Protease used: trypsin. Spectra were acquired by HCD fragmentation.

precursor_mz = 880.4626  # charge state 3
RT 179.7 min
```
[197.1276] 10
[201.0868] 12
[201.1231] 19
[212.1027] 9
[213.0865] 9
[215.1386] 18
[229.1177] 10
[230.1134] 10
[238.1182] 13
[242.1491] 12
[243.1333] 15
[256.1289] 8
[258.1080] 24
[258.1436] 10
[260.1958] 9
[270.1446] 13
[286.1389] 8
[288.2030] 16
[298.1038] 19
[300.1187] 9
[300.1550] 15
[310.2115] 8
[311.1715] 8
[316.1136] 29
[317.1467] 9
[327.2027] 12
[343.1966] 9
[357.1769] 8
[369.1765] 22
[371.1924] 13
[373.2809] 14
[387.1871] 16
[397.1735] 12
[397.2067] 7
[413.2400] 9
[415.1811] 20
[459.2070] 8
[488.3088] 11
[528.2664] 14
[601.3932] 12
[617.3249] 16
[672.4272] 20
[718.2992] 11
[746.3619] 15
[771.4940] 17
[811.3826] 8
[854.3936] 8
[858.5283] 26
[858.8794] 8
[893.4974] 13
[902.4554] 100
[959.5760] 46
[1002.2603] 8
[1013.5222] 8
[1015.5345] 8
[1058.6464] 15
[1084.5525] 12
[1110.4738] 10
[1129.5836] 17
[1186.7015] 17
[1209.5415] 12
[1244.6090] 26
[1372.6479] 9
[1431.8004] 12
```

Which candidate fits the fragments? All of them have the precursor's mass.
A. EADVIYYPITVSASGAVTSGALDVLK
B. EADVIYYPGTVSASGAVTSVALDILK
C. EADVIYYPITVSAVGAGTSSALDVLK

Which one? B, EADVIYYPGTVSASGAVTSVALDILK.

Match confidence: high, 99%
Assigned peaks: y2 at 260.1958 | y3 at 373.2809 | y4 at 488.3088 | y5 at 601.3932 | y6 at 672.4272 | y7 at 771.4940 | y8 at 858.5283 | y9 at 959.5760 | y10 at 1058.6464 | y12 at 1186.7015 | y15 at 1431.8004 | y19^2+ at 893.4974 | b2 at 201.0868 | b3 at 316.1136 | b4 at 415.1811 | b5 at 528.2664 | b7 at 854.3936 | b3-H2O at 298.1038 | b4-H2O at 397.1735 | a4 at 387.1871 | internal PGT-H2O at 238.1182 | internal PGT at 256.1289 | internal GTV at 258.1436 | internal ADV at 286.1389 | internal ALD at 300.1550 | internal ALDI at 413.2400
Likely co-fragmented peptide: AGEIITDELAAAIQDNIGVEEAEIR (3+, m/z 880.78): b3 at 258.1080 | y2 at 288.2030 | b4 at 371.1924 | y5 at 617.3249 | y6 at 746.3619 | y8 at 902.4554 | y9 at 1015.5345 | b11 at 1084.5525 | y10 at 1129.5836 | y11 at 1244.6090